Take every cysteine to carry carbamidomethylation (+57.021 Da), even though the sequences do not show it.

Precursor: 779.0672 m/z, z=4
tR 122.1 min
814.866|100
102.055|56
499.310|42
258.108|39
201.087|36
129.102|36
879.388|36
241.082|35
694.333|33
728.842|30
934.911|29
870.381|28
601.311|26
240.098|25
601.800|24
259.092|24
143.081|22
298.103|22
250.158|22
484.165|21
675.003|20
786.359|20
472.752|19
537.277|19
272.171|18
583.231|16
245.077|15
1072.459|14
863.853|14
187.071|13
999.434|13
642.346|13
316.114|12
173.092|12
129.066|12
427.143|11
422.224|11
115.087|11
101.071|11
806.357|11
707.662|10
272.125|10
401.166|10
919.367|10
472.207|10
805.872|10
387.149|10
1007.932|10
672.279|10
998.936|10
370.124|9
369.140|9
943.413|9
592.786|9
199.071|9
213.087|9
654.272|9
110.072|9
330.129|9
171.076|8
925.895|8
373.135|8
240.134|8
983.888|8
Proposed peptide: EDAEGVAAEEEQEGDS(+79.97)GEQETGATDARPR
Certainty: high
Other candidates: none in contention
Calculated monoisotopic mass: 3112.2378 Da; Share of listed intensity explained: 75%; Protein: DnaJ homolog subfamily C member 1 (DNAJC1, Q96KC8); Location: 415-443; Precursor neutral mass: 3112.240 Da; Stretches of unproven order: E1-D2, E4-A7, A8-E13, G14-S16, G17-Q19, G22-D25, A26-R27, P28-R29
Peak identities: imm(Q) (101.071); a1 (102.055); int. AA-CO (115.087); int. GA (129.066); int. AA (143.081); int. AT (173.092); int. DA (187.071); int. AE (201.087); int. EQ-H2O (240.098); int. EE-H2O (241.082); b2 (245.077); y4^2+ (250.158); int. EQ (258.108); int. EE (259.092); int. AAE (272.125); y2 (272.171); b3-H2O (298.103); b3 (316.114); int. AEE (330.129); int. EEQ-H2O (369.140); int. DAEG (373.135); int. EEQ (387.149); int. AAEE (401.166); y8^2+ (422.224); b4-H2O (427.143); y9^2+ (472.752); b5-H2O (484.165); y4 (499.310); y10^2+ (537.277); b6-H2O (583.231); y11-NH3^2+ (592.786); b7-H2O (654.272); b7 (672.279); y13^2+ (694.333); y14-H3PO4^2+ (728.842); y15-H3PO4^2+ (786.359); y16-H3PO4^2+ (814.866); y16^2+ (863.853); y17-H3PO4^2+ (879.388); y17-H2O^2+ (919.367); y18-H3PO4^2+ (943.413); y18-NH3^2+ (983.888); y19-H3PO4^2+ (1007.932); y20-H3PO4^2+ (1072.459)

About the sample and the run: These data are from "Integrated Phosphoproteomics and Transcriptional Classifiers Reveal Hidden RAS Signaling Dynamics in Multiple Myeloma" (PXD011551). The sample derives from Homo sapiens. Cells lysed in guanidine HCl, trypsin digested, desalted on C18, phosphopeptides enriched by Fe3+-IMAC; nanoLC 3.5 h gradient on C18, Q Exactive Plus, data-dependent HCD, label-free. Peptides were generated by digestion with trypsin. Fragmentation: HCD; instrument: Q Exactive Plus.